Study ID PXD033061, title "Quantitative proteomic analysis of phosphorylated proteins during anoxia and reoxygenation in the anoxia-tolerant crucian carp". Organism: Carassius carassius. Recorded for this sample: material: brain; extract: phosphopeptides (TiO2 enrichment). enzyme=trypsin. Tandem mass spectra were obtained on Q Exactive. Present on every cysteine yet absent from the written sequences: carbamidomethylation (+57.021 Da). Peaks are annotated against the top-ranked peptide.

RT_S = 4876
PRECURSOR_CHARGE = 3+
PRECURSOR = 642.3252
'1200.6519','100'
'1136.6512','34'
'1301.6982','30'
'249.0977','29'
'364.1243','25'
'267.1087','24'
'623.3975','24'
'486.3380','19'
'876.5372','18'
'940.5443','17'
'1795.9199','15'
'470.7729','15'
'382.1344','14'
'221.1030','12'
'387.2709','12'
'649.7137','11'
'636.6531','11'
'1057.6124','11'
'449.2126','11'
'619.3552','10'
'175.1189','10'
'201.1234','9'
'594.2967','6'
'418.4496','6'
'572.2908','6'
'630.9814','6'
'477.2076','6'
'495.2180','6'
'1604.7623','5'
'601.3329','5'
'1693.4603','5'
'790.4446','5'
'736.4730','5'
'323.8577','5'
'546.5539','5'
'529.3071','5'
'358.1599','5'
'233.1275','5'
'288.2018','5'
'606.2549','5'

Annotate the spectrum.
175.1189 = y1 +R, 288.2018 = y2 +I, 387.2709 = y3 +V, 486.3380 = y4 +V, 623.3975 = y5 +H, 940.5443 = y8 +GM[+15.9949]L, 470.7729 = y8²⁺, 1200.6519 = y10 +PY, 1301.6982 = y11 +T, 1795.9199 = y15, 267.1087 = b2 +EH, 382.1344 = b3 +D, 495.2180 = b4 +I, 876.5372 = y8-CH4SO, 1136.6512 = y10-CH4SO, 249.0977 = b2-H2O, 364.1243 = b3-H2O, 477.2076 = b4-H2O, 606.2549 = b5-H2O, 636.6531 = precursor-NH3³⁺, 358.1599 = int. DIE

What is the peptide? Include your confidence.
EHDIETPYGM[+15.9949]LHVVIR
Assignment confidence: 0.99

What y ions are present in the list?
y1, y2, y3, y4, y5, y8, y10, y11 and y15.

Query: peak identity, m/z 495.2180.
You are looking at b4 at m/z 495.2180, which corresponds to the first 4 residues (EHDI), charge 1+.